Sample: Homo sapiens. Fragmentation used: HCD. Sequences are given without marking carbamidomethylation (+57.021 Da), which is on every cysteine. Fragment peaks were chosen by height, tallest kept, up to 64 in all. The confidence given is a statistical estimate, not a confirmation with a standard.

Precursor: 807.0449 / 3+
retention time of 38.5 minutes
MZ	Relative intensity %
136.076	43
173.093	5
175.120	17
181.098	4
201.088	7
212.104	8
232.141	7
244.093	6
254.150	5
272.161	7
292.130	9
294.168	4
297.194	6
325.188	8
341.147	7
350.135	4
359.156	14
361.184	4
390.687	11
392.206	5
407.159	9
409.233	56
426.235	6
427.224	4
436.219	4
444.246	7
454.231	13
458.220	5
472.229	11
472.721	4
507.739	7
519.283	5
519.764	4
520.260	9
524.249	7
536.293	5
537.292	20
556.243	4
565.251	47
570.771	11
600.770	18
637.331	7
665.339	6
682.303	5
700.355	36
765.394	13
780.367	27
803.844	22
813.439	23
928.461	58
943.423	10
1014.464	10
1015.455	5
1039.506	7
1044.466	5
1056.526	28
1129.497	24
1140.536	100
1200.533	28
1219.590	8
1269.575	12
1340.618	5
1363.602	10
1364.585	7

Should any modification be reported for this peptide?
No, nothing to report.

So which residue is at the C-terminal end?
R, arginine.

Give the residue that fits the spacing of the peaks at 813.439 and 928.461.
The residue mass of aspartate (D) is 115.027, which matches the gap of 115.022.

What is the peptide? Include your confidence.
  RHLEEDYADAYQDLYQPHR, 99%

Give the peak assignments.
136.076,immonium Y
175.120,y1
244.093,int(QD)
292.130,int(YQ)
294.168,b2
350.135,int(DYA)
390.687,b6^2
392.206,y3-17
407.159,int(YQD)
409.233,y3
507.739,b8^2
519.283,y4-18
519.764,y8-18^2
520.260,y4-17
536.293,b4
537.292,y4
556.243,b9-18^2
565.251,b9^2
600.770,b10^2
665.339,b5
682.303,b11^2
700.355,y5
780.367,b6
803.844,b13^2
813.439,y6
928.461,y7
943.423,b7
1014.464,b8
1039.506,y8-17
1056.526,y8
1129.497,b9
1200.533,b10
1219.590,y9
1363.602,b11

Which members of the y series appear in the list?
y1, y3, y4, y5, y6, y7, y8 and y9.